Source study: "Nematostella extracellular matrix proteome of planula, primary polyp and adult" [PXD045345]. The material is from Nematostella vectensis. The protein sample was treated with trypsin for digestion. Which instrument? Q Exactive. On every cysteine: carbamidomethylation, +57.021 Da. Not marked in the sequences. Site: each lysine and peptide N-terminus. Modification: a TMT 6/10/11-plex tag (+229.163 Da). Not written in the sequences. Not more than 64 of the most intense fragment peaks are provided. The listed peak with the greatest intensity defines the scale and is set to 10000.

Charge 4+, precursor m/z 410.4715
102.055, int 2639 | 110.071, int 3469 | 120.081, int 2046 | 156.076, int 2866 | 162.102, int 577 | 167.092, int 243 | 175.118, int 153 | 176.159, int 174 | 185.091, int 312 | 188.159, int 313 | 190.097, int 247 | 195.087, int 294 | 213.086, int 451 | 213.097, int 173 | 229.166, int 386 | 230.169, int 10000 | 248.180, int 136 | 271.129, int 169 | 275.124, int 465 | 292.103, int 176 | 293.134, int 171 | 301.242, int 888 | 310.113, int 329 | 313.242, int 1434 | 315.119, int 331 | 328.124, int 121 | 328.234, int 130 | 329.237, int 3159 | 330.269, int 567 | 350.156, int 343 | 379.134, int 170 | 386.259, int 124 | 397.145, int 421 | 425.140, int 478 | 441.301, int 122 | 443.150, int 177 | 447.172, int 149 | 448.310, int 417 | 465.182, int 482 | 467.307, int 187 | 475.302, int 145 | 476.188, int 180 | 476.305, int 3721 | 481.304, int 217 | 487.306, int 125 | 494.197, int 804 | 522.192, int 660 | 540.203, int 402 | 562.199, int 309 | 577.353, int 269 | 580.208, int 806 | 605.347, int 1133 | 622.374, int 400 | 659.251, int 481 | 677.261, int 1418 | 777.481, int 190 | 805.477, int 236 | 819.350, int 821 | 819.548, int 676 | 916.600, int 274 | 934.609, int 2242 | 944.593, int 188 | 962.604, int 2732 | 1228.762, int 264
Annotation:
- y1 +H, 156.076
- y2 +H, 293.134
- y3 +G, 350.156
- y4 +D, 465.182
- y5 +D, 580.208
- y6 +P, 677.261
- b1 +V, 329.237
- b2 +F, 476.305
- b3 +E, 605.347
- b4 +K, 962.604
- y2-H2O, 275.124
- y4-H2O, 447.172
- y5-H2O, 562.199
- y6-H2O, 659.251
- b4-H2O, 944.593
- a1, 301.242
- a2, 448.310
- a3, 577.353
- a4, 934.609
- int. GH-CO, 167.092
- int. PD-CO, 185.091
- int. GH, 195.087
- int. PD, 213.086
- int. DGH, 310.113
- int. DDGH, 425.140
- int. EK, 487.306
- int. PDDGH, 522.192
- imm E, 102.055
- imm H, 110.071
- imm F, 120.081
- whole tag, 230.169
Sequence: VFEKPDDGHH
Confidence: almost certain, 99%
Calculated monoisotopic mass: 1637.8567 Da | Cleavages seen: 9 of 9 | Order not fixed by the main ion series: none